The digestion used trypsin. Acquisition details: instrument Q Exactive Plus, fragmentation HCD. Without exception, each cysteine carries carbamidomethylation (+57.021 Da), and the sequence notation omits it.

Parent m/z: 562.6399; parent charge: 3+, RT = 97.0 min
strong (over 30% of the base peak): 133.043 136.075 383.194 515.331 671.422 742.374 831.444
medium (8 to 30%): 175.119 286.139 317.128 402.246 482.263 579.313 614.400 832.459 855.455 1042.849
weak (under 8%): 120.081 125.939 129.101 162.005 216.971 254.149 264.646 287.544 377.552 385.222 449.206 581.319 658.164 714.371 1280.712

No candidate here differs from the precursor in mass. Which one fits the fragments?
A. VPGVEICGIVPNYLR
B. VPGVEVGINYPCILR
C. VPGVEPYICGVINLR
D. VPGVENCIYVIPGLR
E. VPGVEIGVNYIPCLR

C, i.e. VPGVEPYICGVINLR. Matched b and y ions by option: 3 for A, 4 for B, 11 for C, 3 for D and 3 for E.

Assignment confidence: very high
Fragment matches:
| m/z | ion |
|---|---|
| 671.422 | y6 |
| 515.331 | y4 |
| 831.444 | y7 |
| 742.374 | b7 |
| 133.043 | C(cam) immonium |
| 383.194 | int PGVE |
| 136.075 | Y immonium |
| 402.246 | y3 |
| 482.263 | b5 |
| 175.119 | y1 |
| 614.400 | y5 |
| 855.455 | b8 |
| 579.313 | b6 |
| 286.139 | int GVE |
| 317.128 | int CGV |
| 385.222 | y3-NH3 |
| 254.149 | b3 |